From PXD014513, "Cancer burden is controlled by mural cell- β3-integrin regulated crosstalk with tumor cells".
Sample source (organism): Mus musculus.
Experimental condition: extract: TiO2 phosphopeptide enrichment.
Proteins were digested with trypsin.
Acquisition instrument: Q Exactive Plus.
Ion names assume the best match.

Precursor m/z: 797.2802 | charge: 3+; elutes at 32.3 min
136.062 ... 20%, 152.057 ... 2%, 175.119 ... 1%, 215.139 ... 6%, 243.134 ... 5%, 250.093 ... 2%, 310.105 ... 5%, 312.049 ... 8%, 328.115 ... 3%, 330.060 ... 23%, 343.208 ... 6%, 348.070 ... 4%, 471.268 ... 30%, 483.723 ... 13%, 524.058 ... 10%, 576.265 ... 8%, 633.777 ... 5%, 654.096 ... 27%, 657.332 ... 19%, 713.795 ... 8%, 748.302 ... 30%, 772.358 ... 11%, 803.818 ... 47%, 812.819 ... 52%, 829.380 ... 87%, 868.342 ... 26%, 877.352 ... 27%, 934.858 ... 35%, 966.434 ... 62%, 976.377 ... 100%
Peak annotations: [(175.119, "y1 +R"), (343.208, "y3 +PA"), (471.268, "y4 +Q"), (657.332, "y6 +AD"), (772.358, "y7 +D"), (829.380, "y8 +G"), (966.434, "y9 +H"), (483.723, "y9^2+"), (576.265, "y11^2+ +NA"), (633.777, "y12^2+ +D"), (713.795, "y13^2+ +C(cam)"), (243.134, "b2 +IE"), (748.302, "y14-98^2+"), (812.819, "y15-98^2+"), (877.352, "y16-98^2+"), (934.858, "y17-98^2+"), (215.139, "a2")]
Sequences that fit:
1. IET(ph)DEES(ph)C(cam)DNAHGDADQPAR (99%)
Error: -0.6 ppm
Backbone bonds with an ion: 11 of 19
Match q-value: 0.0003
From protein: Remodeling and spacing factor 1 (Rsf1, E9PWW9)
Location: 1306-1325
Protein's organism: Mus musculus